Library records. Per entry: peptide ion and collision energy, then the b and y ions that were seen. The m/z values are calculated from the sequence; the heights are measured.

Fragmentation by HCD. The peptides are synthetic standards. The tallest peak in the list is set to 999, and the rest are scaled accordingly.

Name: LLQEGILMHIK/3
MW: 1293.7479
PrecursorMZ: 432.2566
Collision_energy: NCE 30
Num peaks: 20
147.113 189 y1
227.175 246 b2
260.197 266 y2
264.652 17 y4^2+
321.194 143 y5^2+
355.234 62 b3
377.736 18 y6^2+
397.256 443 y3
406.247 92 y7^2+
470.768 18 y8^2+
484.277 21 b4
528.296 637 y4
534.797 52 y9^2+
541.298 116 b5
591.339 67 y10^2+
641.380 999 y5
754.464 70 y6
811.486 410 y7
940.528 321 y8
1068.587 13 y9

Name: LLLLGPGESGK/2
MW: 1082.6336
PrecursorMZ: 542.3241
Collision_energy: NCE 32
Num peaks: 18
147.113 8 y1
204.134 17 y2
227.175 884 b2
287.645 21 y6^2+
291.166 109 y3
316.156 14 y7^2+
340.259 294 b3
372.698 15 y8^2+
420.209 22 y4
429.240 18 y9^2+
453.344 12 b4
477.230 30 y5
510.365 6 b5
574.283 322 y6
631.305 999 y7
744.389 522 y8
857.473 497 y9
970.557 60 y10

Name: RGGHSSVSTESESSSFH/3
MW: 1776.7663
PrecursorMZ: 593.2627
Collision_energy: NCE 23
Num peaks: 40
156.077 282 y1
204.609 45 b4^2+
248.125 109 b5^2+
271.151 9 b3
291.641 439 b6^2+
303.145 72 y2
341.175 652 b7^2+
384.691 608 b8^2+
390.177 87 y3
390.662 69 y7^2+
408.210 135 b4
435.215 219 b9^2+
455.183 37 y8^2+
477.209 221 y4
495.242 64 b5
499.736 999 b10^2+
505.707 149 y9^2+
543.252 446 b11^2+
549.223 104 y10^2+
564.241 537 y5
582.274 159 b6
598.757 333 y11^2+
607.773 410 b12^2+
651.289 197 b13^2+
681.343 325 b7
685.789 78 y13^2+
693.284 327 y6
694.805 49 b14^2+
738.321 32 b15^2+
768.375 127 b8
780.316 855 y7
811.856 26 b16^2+
869.422 69 b9
909.358 359 y8
998.465 70 b10
1010.406 248 y9
1085.497 12 b11
1097.438 418 y10
1196.507 62 y11
1283.539 17 y12

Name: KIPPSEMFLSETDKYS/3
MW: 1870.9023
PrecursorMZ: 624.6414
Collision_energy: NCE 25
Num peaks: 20
106.050 946 y1
242.186 407 b2
269.113 168 y2
339.239 98 b3
415.182 114 y7^2+
465.741 282 b8^2+
471.724 163 y8^2+
522.283 591 b9^2+
565.799 140 b10^2+
613.283 651 y5
652.366 259 b6
742.325 368 y6
783.407 505 b7
802.405 302 b14^2+
815.869 434 y14^2+
829.357 826 y7
883.937 999 b15^2+
930.475 588 b8
942.441 248 y8
1043.559 329 b9

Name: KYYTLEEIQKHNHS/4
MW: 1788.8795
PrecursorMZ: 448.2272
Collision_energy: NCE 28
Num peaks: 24
106.050 34 y1
243.109 56 y2
247.609 15 y4^2+
292.166 31 b2
311.656 12 y5^2+
331.502 8 y8^3+
357.152 48 y3
374.516 27 y9^3+
375.686 54 y6^2+
412.211 56 y10^3+
432.228 193 y7^2+
455.229 123 b3
494.211 88 y4
496.749 428 y8^2+
500.248 58 y12^3+
556.277 527 b4
561.270 999 y9^2+
617.812 195 y10^2+
622.306 71 y5
668.336 35 y11^2+
669.361 174 b5
750.364 50 y6
798.403 29 b6
863.448 27 y7

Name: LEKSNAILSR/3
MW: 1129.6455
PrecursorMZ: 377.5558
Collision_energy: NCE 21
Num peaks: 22
175.119 45 y1
188.121 42 y3^2+
243.134 37 b2
244.663 41 y4^2+
262.151 166 y2
280.182 3 y5^2+
286.656 6 b5^2+
322.174 45 b6^2+
371.229 4 b3
375.235 999 y3
378.716 21 b7^2+
435.258 3 b8^2+
444.767 141 y8^2+
458.261 6 b4
488.319 171 y4
509.288 249 y9^2+
559.356 26 y5
572.304 23 b5
643.341 386 b6
673.399 12 y6
756.425 33 b7
760.431 50 y7

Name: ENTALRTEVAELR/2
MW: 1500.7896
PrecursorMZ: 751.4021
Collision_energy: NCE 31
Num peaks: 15
175.119 313 y1
244.093 51 b2
288.203 999 y2
345.140 44 b3
579.336 38 y10^2+
587.351 136 y5
685.363 45 b6
686.881 360 y12^2+
716.394 31 y6
817.441 168 y7
915.453 123 b8
1014.521 36 b9
1085.559 98 b10
1214.601 765 b11
1327.685 99 b12

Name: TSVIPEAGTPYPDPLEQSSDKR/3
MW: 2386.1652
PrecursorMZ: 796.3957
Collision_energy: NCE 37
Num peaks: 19
175.119 281 y1
189.087 251 b2
288.155 374 b3
303.214 772 y2
401.239 38 b4
530.275 260 y9^2+
592.305 115 y5
636.315 192 y11^2+
720.363 222 y6
766.373 52 y13^2+
849.406 175 y7
962.490 60 y8
993.974 44 y18^2+
1059.543 999 y9
1174.570 42 y10
1271.623 419 y11
1434.686 59 y12
1531.739 257 y13
1689.808 35 y15